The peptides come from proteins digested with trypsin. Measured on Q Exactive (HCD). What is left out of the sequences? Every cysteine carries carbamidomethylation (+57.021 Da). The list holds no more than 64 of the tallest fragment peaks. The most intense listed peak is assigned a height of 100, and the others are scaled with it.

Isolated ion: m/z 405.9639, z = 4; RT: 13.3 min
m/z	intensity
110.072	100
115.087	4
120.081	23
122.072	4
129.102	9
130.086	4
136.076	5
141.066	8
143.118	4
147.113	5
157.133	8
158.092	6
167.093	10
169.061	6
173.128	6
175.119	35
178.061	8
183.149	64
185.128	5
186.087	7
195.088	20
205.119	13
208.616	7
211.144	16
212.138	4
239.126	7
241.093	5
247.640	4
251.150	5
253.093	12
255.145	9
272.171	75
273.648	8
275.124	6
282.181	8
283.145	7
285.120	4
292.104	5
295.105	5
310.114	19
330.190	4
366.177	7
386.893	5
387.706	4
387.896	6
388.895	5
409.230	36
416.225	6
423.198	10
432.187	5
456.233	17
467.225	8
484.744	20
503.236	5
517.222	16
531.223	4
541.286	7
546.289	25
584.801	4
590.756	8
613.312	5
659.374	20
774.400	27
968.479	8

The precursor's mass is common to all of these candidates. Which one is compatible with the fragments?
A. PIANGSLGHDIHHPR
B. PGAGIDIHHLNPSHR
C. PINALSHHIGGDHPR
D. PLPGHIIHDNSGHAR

PIANGSLGHDIHHPR, choice A. b and y ions matched: 18 for A, 3 for B, 6 for C and 2 for D.

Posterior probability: 99%
Marked peaks:
175.119 y1 +R
272.171 y2 +P
409.230 y3 +H
205.119 y3(2+)
546.289 y4 +H
273.648 y4(2+)
659.374 y5 +I
330.190 y5(2+)
774.400 y6 +D
387.706 y6(2+)
456.233 y7(2+) +H
968.479 y8 +G
484.744 y8(2+)
541.286 y9(2+) +L
584.801 y10(2+) +S
613.312 y11(2+) +G
211.144 b2 +PI
282.181 b3 +A
158.092 y1-NH3
255.145 y2-NH3
183.149 a2
157.133 internal IA-CO
167.093 internal GH-CO
185.128 internal IA
186.087 internal AN
195.088 internal GH
251.150 internal IH
253.093 internal HD
275.124 internal HH
310.114 internal GHD
366.177 internal HDI
423.198 internal LGHD
503.236 internal HDIH
110.072 imm H